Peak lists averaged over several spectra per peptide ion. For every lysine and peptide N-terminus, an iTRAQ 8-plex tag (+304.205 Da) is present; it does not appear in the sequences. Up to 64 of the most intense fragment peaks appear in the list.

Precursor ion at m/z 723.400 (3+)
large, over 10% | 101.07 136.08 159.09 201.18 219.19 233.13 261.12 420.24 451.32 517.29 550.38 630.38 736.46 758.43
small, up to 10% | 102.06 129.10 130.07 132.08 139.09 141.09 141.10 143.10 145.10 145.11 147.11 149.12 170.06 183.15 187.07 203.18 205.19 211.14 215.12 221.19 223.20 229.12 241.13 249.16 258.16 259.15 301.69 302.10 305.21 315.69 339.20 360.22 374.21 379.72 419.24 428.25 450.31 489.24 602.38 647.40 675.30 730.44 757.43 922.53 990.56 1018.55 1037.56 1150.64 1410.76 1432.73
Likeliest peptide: DPIQPYIDGEWVK, 0.99
Theoretical neutral mass: 2167.1775 Da
Backbone bonds with an ion: 10 of 12
From protein: Cytosol non-specific dipeptidase (pepD, P15288)
Position in protein: 94-106
Organism: Escherichia coli
Residues whose order the peaks leave open: P5-Y6, G9-E10
Annotation: 451.32 = y1; 550.38 = y2; 736.46 = y3; 922.53 = y5; 1037.56 = y6; 1150.64 = y7; 1410.76 = y9; 420.24 = b1; 517.29 = b2; 630.38 = b3; 758.43 = b4; 1018.55 = b6; 1432.73 = b10; 360.22 = y3-NH3²⁺; 602.38 = a3; 730.44 = a4; 990.56 = a6; 183.15 = PI-CO internal; 187.07 = GE internal; 211.14 = PI internal; 229.12 = ID internal; 233.13 = PY-CO internal; 261.12 = PY internal; 302.10 = DGE internal; 339.20 = PIQ internal; 374.21 = PYI internal; 489.24 = PYID internal; 675.30 = PYIDGE internal; 101.07 = Imm-Q; 102.06 = Imm-E; 136.08 = Imm-Y; 159.09 = Imm-W; 305.21 = tag ion

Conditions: Sample from Escherichia coli. Fragmentation type: HCD.